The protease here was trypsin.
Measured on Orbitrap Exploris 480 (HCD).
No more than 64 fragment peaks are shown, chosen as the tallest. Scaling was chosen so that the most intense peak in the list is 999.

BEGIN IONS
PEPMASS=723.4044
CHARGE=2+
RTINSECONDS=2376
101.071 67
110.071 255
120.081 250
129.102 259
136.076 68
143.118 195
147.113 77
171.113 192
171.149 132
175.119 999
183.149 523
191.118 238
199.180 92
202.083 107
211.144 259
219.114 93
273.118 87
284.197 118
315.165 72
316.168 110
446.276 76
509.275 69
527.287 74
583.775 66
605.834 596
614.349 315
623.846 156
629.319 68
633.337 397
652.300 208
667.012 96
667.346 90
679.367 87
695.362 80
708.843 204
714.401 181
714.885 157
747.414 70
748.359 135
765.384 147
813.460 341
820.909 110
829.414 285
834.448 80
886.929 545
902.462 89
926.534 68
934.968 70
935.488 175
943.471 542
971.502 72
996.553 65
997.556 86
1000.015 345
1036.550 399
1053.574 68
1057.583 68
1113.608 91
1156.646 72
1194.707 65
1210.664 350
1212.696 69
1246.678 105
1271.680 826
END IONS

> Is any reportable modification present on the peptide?
Nope.

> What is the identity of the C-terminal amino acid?
That is arginine (R).

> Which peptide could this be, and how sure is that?
AFPILRDLMVDR, 99%

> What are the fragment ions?
120.08 -> imm F | 175.12 -> y1 | 183.15 -> internal PI-CO | 191.12 -> a2 | 211.14 -> internal PI | 219.11 -> b2 | 273.12 -> y2-NH3 | 316.17 -> b3 | 509.28 -> y8²⁺ | 605.83 -> y10-NH3²⁺ | 614.35 -> y10²⁺ | 633.34 -> y5 | 679.37 -> y11-NH3²⁺ | 714.40 -> precursor-H2O²⁺ | 714.89 -> precursor-NH3²⁺ | 748.36 -> y6 | 813.46 -> b7 | 926.53 -> b8 | 1057.58 -> b9 | 1113.61 -> y9-NH3 | 1156.65 -> b10 | 1210.66 -> y10-NH3 | 1271.68 -> b11